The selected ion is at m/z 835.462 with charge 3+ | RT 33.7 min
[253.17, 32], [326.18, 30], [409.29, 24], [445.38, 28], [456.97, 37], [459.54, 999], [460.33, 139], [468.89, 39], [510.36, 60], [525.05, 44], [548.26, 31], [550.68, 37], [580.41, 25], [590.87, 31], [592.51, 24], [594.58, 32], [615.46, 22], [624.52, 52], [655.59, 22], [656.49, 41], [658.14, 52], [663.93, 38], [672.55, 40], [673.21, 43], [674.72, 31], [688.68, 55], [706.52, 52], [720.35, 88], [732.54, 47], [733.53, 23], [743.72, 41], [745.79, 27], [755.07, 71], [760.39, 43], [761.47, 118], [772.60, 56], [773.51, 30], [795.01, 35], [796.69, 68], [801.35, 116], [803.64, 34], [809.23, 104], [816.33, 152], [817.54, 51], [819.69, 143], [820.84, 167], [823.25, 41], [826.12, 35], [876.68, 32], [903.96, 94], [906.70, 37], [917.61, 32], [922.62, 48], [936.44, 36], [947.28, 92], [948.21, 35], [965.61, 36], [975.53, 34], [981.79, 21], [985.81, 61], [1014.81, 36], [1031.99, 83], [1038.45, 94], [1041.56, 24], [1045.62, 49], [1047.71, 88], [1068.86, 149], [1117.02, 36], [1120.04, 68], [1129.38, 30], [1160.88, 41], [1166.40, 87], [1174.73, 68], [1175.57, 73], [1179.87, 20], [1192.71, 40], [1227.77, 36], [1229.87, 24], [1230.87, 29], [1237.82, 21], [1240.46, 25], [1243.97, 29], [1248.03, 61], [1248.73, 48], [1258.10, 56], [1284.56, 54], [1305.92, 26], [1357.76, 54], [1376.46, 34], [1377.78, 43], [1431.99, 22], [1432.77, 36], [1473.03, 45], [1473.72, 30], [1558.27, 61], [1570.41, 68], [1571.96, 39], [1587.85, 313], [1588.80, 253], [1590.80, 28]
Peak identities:
820.84,y7
459.54,y8++ +P
947.28,y17++
1174.73,y22++
1047.71,b10
624.52,b12++ +LS
1473.03,b14 +PQ
1587.85,b15 +D
720.35,y13-H2O++
1038.45,y19-H2O++
819.69,b8-H2O
1588.80,b15 isotope
Sequence: RPGTLSPQPLLSPQDPAALSFRR, probability 99%
Modifications: none
Molecular formula: C111H182N34O32
Monoisotopic mass: 2503.3659 Da
Intensity explained: 37%
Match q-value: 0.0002
Source protein: Purkinje cell protein 2 (Pcp2, A0A8I5ZW35)
Position in protein: 138-160

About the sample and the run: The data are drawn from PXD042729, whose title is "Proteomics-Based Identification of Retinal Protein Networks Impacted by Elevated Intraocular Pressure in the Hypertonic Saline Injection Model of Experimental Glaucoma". Biological source: Rattus norvegicus. Conditions of this sample: strain: Brown Norway; material: retina; health: ocular hypertension; treatment: hypertonic saline episcleral vein injection; time: 3 weeks after ocular hypertension. The proteins had been digested by trypsin. The mass spectrometer used for acquisition was LTQ Orbitrap Velos. MS2 resolution: low (0.5 m/z tolerance).